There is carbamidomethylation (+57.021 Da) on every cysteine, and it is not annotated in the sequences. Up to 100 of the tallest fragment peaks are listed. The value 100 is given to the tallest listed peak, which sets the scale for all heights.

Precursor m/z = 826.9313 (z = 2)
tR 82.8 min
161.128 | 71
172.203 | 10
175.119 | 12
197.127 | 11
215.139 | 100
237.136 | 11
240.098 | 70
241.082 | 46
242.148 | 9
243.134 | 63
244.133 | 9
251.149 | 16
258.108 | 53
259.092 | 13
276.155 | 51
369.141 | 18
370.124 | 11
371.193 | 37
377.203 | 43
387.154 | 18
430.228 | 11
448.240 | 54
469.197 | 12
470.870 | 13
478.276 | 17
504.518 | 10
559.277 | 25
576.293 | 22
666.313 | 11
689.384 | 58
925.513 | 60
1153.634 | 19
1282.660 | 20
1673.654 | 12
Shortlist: no confident match

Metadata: The sample is from Mus musculus. Protease: trypsin. For these measurements the instrument was Q Exactive and fragmentation was done by HCD.